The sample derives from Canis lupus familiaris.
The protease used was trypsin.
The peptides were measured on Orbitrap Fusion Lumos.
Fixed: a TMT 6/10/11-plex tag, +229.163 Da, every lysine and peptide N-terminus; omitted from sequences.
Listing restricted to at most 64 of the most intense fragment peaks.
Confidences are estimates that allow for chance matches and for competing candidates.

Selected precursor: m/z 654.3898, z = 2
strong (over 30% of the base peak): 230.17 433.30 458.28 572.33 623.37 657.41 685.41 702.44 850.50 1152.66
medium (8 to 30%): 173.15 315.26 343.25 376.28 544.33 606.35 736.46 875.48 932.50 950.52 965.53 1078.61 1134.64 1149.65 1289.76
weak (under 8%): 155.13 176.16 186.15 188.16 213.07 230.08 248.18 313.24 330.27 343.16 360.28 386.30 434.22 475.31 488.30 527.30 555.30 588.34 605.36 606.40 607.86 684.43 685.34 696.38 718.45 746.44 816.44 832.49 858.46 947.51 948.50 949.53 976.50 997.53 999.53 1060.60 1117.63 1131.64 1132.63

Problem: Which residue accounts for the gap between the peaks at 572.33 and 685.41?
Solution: The peaks are 113.08 apart, matching leucine or isoleucine (L/I) with residue mass 113.08.

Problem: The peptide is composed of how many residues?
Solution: The peptide has 7 residues.

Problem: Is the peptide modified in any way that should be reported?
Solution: Yes, the peptide has oxidation to kynurenine on W5.

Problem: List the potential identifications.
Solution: LDNIW(kyn)GK
Certainty: 0.90

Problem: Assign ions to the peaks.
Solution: internal-DN = 230.08, whole tag = 230.17, a1 = 315.26, internal-DNI = 343.16, b1 = 343.25, y1 = 376.28, y2 = 433.30, b2 = 458.28, a3 = 544.33, b3-NH3 = 555.30, b3 = 572.33, y3-H2O = 605.36, y3-NH3 = 606.35, y3 = 623.37, a4 = 657.41, b4 = 685.41, y4-H2O = 718.45, y4 = 736.46, y5 = 850.50, b5-NH3 = 858.46, b5 = 875.48, b6 = 932.50, y6-H2O = 947.51, y6-NH3 = 948.50, y6 = 965.53

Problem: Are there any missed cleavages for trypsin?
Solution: There are none.

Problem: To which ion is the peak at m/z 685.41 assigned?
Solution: The m/z 685.41 peak is b4, meaning the first 4 residues (LDNI), charge 1+.

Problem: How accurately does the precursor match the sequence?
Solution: m/z calculated: 654.3898. Resulting error: 0.0 ppm.